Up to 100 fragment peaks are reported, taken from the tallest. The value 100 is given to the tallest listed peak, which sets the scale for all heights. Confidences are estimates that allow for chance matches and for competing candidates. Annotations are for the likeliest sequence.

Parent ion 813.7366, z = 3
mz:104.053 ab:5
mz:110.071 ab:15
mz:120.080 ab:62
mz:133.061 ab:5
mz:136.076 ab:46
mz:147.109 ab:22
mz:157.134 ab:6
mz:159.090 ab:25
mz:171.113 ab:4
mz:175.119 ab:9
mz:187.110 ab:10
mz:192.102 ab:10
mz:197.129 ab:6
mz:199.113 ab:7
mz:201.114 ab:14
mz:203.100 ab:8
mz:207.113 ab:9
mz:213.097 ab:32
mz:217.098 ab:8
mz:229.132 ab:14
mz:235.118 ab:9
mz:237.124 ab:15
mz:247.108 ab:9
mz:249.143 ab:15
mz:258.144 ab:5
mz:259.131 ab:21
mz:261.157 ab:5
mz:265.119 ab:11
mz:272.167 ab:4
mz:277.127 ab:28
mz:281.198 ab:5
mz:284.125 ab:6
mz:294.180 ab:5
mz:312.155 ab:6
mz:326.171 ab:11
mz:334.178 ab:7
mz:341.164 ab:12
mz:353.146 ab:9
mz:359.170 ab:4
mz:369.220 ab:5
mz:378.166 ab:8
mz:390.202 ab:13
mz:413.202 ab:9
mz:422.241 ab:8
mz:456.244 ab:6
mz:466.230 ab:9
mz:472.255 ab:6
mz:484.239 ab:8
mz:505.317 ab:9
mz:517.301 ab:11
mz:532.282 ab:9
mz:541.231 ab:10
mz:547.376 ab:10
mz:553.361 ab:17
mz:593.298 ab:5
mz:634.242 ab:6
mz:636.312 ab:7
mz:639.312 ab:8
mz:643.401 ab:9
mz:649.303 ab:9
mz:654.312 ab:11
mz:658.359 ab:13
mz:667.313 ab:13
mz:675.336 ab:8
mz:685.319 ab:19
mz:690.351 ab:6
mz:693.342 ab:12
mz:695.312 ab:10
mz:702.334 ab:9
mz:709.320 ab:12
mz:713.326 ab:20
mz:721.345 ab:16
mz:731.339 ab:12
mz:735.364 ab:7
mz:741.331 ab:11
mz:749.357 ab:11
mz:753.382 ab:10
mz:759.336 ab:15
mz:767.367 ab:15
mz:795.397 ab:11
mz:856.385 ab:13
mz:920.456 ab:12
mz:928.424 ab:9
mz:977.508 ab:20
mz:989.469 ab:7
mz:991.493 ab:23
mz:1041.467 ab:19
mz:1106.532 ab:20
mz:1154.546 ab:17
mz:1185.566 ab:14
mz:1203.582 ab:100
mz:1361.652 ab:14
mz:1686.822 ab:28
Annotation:
- y10, 1203.582
- Imm-F, 120.080
- Imm-Y, 136.076
- y15, 1686.822
- y8, 991.493
- y9, 1106.532
- a2, 237.124
- Imm-H, 110.071
- y12, 1361.652
- y10-H2O, 1185.566
- int FEI, 390.202
- y5, 658.359
- y7, 920.456
- y14^2+, 795.397
- b5, 654.312
- b2, 265.119
- int PDI, 326.171
- b6, 753.382
- b4, 541.231
- int PDIS, 413.202
- b2-H2O, 247.108
- y3, 422.241
- int TFE, 378.166
- int PDISA, 484.239
- b5-H2O, 636.312
- b6-H2O, 735.364
- int APN[Deamidated], 284.125
- int VPD, 312.155
- y10-H2O^2+, 593.298
- y4^2+, 261.157
- y2-NH3, 258.144
Peptide candidates:
* YTFEIVPDISAPN[Deamidated]AFDHVFQK	near certain, 99%
Modified residues: deamidation on N13 | Calculated monoisotopic mass: 2438.1794 Da | Mass error: +3.5 ppm | Cleavages seen: 13 of 20 | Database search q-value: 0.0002 | Precursor neutral mass: 2438.188 Da | Residues whose order the peaks leave open: Y1-T2, F3-E4, D8-I9, S10-A11, F15-D16, F19-K21

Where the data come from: The digesting enzyme was trypsin.